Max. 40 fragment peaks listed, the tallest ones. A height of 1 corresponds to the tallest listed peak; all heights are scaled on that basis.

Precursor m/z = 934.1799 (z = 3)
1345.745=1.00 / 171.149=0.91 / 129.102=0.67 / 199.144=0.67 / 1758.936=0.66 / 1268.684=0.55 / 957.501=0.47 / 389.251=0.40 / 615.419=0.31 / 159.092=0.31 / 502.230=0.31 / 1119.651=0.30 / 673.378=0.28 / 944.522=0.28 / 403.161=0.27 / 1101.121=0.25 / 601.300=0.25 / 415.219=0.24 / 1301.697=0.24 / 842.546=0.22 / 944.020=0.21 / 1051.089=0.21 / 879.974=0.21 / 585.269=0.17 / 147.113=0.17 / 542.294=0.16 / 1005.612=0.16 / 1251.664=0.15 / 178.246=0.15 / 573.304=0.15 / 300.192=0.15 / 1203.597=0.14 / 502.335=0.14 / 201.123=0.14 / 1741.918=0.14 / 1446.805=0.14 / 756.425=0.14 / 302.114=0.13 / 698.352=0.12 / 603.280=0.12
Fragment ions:
m/z 129.10: y1-H2O
m/z 147.11: y1
m/z 159.09: immonium W
m/z 171.15: a2
m/z 199.14: b2
m/z 201.12: VT internal
m/z 300.19: b3
m/z 302.11: DW internal
m/z 389.25: y4
m/z 403.16: TDW internal
m/z 415.22: b4
m/z 502.23: VTDW internal
m/z 502.34: y5
m/z 573.30: a5
m/z 601.30: b5
m/z 615.42: y6
m/z 673.38: y12²⁺
m/z 842.55: y8
m/z 879.97: y16²⁺
m/z 944.02: y17²⁺
m/z 944.52: y17²⁺ 13C
m/z 1005.61: y9
m/z 1051.09: y19²⁺
m/z 1119.65: y10
m/z 1301.70: y23²⁺
m/z 1345.75: y12
m/z 1446.81: y13
m/z 1741.92: y16-NH3
m/z 1758.94: y16
Interpretation: VVTDWVTIKPNTTPENYNILIGGKK (99%)
Modified residues: none | Chemical formula: C128H206N32O38 | Calculated mass: 2799.5171 Da | Mass error: +0.3 ppm | Intensity explained: 79% | Backbone bonds with an ion: 16 of 24 | Observed mass: 2799.518 Da

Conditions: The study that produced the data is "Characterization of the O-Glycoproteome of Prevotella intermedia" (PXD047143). Material from Prevotella intermedia ATCC 25611 = DSM 20706 was analysed. Recorded for this sample: strain: ATCC 25611. The enzyme used for digestion was trypsin. For these measurements the instrument was Orbitrap Fusion Lumos.